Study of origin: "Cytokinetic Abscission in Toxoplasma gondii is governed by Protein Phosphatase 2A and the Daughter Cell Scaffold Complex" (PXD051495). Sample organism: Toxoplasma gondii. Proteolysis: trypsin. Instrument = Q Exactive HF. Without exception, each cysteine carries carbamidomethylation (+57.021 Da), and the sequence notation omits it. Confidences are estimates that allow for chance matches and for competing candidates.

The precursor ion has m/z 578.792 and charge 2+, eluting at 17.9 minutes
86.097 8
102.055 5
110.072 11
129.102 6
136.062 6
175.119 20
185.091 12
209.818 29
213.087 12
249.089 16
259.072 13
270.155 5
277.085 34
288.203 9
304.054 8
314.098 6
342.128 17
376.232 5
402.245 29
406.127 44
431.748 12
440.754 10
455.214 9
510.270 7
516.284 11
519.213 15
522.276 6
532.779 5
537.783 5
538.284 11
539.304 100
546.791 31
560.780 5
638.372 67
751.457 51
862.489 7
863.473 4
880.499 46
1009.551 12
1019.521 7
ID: M(ox)EELVHNIR 99%
PTMs: oxidation on M1
Formula: C48H81N15O16S
Explained intensity: 83%
Protein match: Translation elongation factor 2 family protein, putative (TGME49_205470, S8F5K7)
Protein's organism: Toxoplasma gondii
Neutral mass: 1155.569 Da
Stretches of unproven order: none
Annotated peaks: y1 at 175.119 | y2 at 288.203 | y3 at 402.245 | y4 at 539.304 | y4++ at 270.155 | y5 at 638.372 | y6 at 751.457 | y6++ at 376.232 | y7 at 880.499 | y7++ at 440.754 | y8 at 1009.551 | b2 at 277.085 | b3 at 406.127 | b4 at 519.213 | y4-NH3 at 522.276 | y7-H2O at 862.489 | y7-NH3 at 863.473 | y7-H2O++ at 431.748 | b2-CH4SO at 213.087 | b2-H2O at 259.072 | b3-CH4SO at 342.128 | b4-CH4SO at 455.214 | a2 at 249.089 | p-CH4SO++ at 546.791 | imm. L/I at 86.097 | imm. E at 102.055 | imm. H at 110.072